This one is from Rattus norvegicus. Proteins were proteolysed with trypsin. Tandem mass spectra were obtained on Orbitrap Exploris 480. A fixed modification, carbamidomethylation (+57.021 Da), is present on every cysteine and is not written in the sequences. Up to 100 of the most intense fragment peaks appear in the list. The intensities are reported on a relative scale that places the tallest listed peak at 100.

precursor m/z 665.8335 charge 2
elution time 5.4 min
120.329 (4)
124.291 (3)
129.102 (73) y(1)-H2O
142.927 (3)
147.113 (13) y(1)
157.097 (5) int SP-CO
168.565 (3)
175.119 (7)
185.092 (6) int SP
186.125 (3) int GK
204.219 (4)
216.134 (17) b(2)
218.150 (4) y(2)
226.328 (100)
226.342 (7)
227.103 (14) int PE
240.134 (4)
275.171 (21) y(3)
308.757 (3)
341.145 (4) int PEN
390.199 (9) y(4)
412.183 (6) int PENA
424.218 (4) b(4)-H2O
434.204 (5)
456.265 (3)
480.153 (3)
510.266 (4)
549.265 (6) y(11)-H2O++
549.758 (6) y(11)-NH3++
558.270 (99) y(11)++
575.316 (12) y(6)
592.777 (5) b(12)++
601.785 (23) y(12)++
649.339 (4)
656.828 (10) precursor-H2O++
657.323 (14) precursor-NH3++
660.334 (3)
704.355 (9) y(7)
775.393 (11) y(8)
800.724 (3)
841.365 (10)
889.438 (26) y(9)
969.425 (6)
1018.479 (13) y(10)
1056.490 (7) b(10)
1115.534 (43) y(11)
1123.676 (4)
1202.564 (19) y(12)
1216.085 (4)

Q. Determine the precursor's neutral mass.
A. 1329.652 Da; that is (m/z − 1.00728) times 2.

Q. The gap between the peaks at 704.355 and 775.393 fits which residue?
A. The residue mass of alanine (A) is 71.037, which matches the gap of 71.038.

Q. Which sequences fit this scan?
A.
1) KSPENAEGKDGAK (99%)

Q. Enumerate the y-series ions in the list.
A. y1, y2, y3, y4, y6, y7, y8, y9, y10, y11 and y12.

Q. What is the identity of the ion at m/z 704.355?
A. The peak at m/z 704.355 belongs to y(7), i.e. the last 7 residues (EGKDGAK), charge 1+.

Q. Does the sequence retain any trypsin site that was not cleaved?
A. Uncut after K1 and K9; total 2.

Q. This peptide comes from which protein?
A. High mobility group nucleosome-binding domain-containing protein 3 (Hmgn3, Q66H40), residues 5 to 17.